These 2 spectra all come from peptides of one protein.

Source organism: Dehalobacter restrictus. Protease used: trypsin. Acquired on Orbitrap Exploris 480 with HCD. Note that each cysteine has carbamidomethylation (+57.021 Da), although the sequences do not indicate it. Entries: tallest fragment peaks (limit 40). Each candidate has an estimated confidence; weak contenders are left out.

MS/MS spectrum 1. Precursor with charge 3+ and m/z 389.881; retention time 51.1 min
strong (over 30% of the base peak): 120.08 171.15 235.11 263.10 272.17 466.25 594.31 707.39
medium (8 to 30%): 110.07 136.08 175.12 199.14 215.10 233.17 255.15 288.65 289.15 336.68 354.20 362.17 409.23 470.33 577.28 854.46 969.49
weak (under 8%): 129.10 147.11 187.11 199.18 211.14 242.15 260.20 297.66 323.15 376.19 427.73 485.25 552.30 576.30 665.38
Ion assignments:
y1+: 175.12
y2+: 272.17
y3+: 409.23
y4+: 466.25
y5+: 594.31
y5++: 297.66
y6+: 707.39
y6++: 354.20
y7+: 854.46
y7++: 427.73
y8+: 969.49
y8++: 485.25
b2+: 199.14
y2-NH3+: 255.15
y5-NH3+: 577.28
y5-NH3++: 289.15
a2+: 171.15
internal-VD-CO: 187.11
internal-VD: 215.10
internal-DF-CO: 235.11
internal-LQ: 242.15
internal-DF: 263.10
internal-QGH: 323.15
internal-VDF: 362.17
internal-DFL: 376.19
imm. H: 110.07
imm. F: 120.08
Sequence: VVDFLQGHPR 0.99

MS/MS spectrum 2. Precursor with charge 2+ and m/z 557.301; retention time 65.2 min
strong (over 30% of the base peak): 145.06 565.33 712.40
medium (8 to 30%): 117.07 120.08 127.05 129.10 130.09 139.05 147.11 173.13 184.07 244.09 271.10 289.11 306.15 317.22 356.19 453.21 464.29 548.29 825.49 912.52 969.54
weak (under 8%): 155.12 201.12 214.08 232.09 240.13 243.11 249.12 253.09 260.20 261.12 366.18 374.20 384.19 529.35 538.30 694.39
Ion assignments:
y1+: 147.11
y2+: 260.20
y3+: 317.22
y4+: 464.29
y5+: 565.33
y6+: 712.40
y7+: 825.49
y8+: 912.52
y9+: 969.54
b2+: 145.06
b4+: 289.11
y1-H2O+: 129.10
y1-NH3+: 130.09
y6-H2O+: 694.39
b2-H2O+: 127.05
b3-H2O+: 184.07
b4-H2O+: 271.10
b5-H2O+: 384.19
a2+: 117.07
a4+: 261.12
parent-H2O++: 548.29
internal-SI-CO: 173.13
internal-SI: 201.12
internal-SGS-H2O: 214.08
internal-SGS: 232.09
internal-FT: 249.12
internal-TFG: 306.15
internal-FTFG: 453.21
imm. F: 120.08
Sequence: GSGSIFTFGIK 0.99

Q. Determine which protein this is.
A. Homocysteine synthase (GQ588_12630, A0A857DKU1).

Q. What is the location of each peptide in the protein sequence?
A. VVDFLQGHPR (305-314), GSGSIFTFGIK (339-349).

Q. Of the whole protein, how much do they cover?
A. 21 of the 427 residues, or 5%.